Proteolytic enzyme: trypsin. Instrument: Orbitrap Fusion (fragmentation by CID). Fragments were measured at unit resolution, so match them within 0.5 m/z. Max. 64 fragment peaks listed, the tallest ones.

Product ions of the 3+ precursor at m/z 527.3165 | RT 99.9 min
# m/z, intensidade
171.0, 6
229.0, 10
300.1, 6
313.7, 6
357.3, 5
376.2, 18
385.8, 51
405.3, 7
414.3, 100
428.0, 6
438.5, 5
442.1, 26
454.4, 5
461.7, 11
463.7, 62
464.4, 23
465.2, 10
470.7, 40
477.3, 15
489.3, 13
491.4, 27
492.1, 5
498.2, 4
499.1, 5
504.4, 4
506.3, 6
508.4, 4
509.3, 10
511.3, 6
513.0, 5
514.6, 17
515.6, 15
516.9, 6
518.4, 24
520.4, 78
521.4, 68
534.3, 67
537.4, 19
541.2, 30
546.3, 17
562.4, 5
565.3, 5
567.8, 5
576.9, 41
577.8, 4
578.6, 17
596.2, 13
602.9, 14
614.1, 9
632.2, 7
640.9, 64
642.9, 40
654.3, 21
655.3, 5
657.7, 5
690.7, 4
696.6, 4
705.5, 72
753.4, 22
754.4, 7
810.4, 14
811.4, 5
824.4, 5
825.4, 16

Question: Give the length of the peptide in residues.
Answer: 13 residues.

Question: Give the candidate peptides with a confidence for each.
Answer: GLEQLLVGGSHLK[TMT6plex]
How sure: 0.99

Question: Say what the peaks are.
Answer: y6++ at 414.3, y8++ at 520.4, y11++ at 705.5, y10++ at 640.9, y7++ at 463.7, y5++ at 385.8, y9++ at 576.9, y11+++ at 470.7, b5 at 541.2, b6 at 654.3, b11-H2O++ at 537.4, y1 at 376.2, b11++ at 546.3, b12++ at 602.9, b8 at 810.4, y2 at 489.3, b3 at 300.1, b2 at 171.0, b8 M+1 at 811.4, b6 M+1 at 655.3